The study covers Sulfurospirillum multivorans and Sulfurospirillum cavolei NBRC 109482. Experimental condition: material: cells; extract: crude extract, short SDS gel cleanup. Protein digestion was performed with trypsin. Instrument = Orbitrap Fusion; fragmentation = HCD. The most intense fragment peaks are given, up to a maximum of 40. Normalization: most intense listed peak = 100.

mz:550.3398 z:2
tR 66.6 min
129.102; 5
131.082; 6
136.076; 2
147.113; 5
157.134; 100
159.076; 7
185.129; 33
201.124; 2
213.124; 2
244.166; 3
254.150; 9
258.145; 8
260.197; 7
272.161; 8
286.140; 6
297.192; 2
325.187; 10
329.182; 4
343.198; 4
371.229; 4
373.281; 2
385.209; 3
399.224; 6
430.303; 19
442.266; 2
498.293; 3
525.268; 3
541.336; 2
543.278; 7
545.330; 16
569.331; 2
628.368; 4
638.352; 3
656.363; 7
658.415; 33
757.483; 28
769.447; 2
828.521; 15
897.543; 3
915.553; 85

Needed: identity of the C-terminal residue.
K (lysine).

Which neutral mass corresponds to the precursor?
1098.665 Da, which is the difference m/z − 1.00728 multiplied by 2.

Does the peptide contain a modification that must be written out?
Negative.

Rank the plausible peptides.
  AISAVIDGLLK (secure, 99%)

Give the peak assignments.
y1-H2O 129.102, int. SA-CO 131.082, y1 147.113, a2 157.134, int. SA 159.076, b2 185.129, int. IS 201.124, a3 244.166, b3-H2O 254.150, int. SAV 258.145, y2 260.197, b3 272.161, int. IDG 286.140, b4-H2O 325.187, b4 343.198, int. ISAV 371.229, y3 373.281, int. VIDG 385.209, int. AVID 399.224, y4 430.303, b5 442.266, p-H2O++ 541.336, y5 545.330, y6 658.415, y7 757.483, y8 828.521, y9-H2O 897.543, y9 915.553

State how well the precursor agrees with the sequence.
From the calculated m/z, 550.3397, an error of +0.2 ppm follows.

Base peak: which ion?
m/z 157.134 is labelled a2, which refers to the first 2 residues (AI), charge 1+, minus CO.

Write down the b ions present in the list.
b2, b3, b4 and b5.

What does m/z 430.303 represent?
Identity of m/z 430.303: y4 - the last 4 residues (GLLK), charge 1+.